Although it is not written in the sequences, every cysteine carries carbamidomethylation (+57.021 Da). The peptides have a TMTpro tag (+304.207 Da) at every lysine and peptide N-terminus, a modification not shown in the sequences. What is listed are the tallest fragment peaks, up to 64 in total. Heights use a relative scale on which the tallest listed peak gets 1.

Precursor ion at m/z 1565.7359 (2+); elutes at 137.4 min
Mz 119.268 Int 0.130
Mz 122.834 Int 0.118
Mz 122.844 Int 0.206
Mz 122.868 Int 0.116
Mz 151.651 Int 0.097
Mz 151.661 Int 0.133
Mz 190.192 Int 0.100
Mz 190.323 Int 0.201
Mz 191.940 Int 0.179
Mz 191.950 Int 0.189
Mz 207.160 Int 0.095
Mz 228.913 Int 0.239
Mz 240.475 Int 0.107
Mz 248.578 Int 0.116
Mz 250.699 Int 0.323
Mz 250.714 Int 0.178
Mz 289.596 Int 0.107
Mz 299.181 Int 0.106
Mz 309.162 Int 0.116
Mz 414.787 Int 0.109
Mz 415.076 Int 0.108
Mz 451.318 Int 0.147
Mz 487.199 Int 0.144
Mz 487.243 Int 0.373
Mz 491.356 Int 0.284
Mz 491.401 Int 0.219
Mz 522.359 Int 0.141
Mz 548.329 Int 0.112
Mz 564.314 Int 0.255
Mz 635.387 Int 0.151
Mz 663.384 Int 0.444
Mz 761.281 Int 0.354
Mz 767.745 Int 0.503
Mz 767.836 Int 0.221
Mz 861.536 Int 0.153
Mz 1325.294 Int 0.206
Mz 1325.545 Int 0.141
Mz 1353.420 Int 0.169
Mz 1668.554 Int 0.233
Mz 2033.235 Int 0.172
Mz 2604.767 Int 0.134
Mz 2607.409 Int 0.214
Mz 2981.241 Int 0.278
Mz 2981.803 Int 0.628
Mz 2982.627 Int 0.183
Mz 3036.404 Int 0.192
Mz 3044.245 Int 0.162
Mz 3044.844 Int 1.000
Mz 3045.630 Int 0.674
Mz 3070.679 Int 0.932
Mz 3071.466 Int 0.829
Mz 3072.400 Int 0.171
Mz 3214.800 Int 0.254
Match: MQVPT[Phospho]AEEMSSLTPESS[Phospho]PELAK
Confidence: 10%
Competing matches: MQVPTAEEMSS[Phospho]LTPESS[Phospho]PELAK 10%; MQVPTAEEMSSLT[Phospho]PESS[Phospho]PELAK 10%; MQVPTAEEMS[Phospho]SLTPESS[Phospho]PELAK 10%
These differ only in where the modification sits.
Peak assignments, assuming the first: y1 +K = 451.318; y2 +A = 522.359; y5 +PEL = 861.536; b2 +MQ = 564.314; b3 +V = 663.384; a3 = 635.387

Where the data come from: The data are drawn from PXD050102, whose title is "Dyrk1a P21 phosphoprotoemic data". In terms of species, the sample is from Mus musculus. Sample details: material: whole brain; time: postnatal day 21; extract: phosphopeptide immunoaffinity enrichment. The enzyme used for digestion was trypsin. Acquisition details: instrument Orbitrap Fusion, fragmentation HCD.